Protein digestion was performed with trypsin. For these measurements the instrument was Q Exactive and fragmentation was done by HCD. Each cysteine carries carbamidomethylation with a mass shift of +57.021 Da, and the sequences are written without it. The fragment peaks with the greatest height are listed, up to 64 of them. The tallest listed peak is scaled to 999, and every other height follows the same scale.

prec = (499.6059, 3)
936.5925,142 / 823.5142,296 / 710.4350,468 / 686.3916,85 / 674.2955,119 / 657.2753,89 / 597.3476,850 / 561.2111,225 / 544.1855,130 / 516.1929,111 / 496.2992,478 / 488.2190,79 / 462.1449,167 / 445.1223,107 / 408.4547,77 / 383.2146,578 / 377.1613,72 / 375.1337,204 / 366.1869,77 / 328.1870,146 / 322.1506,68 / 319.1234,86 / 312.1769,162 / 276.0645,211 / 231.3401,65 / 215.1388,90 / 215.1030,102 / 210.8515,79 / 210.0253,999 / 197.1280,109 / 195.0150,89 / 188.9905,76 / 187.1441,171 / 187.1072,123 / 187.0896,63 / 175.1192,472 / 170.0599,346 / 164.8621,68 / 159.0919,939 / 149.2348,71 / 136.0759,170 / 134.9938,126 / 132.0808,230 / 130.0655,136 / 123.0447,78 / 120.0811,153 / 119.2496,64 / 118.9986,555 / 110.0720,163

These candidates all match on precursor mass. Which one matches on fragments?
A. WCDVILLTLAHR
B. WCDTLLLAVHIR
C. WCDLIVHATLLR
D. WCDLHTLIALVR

A

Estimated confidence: 99%
Marked peaks: immonium W 159.0919, y5 597.3476, y3 383.2146, y4 496.2992, y1 175.1192, y6 710.4350, y7 823.5142, b4 561.2111, int(CD) 276.0645, int(CDV) 375.1337, int(LT-CO) 187.1441, b3 462.1449, immonium H 110.0720, y2 312.1769, int(DVI) 328.1870, y8 936.5925, int(DV-CO) 187.1072, b5 674.2955, int(LT-H2O) 197.1280, int(DV) 215.1030, int(LT) 215.1388, a2 319.1234, int(CDVI) 488.2190, y3-NH3 366.1869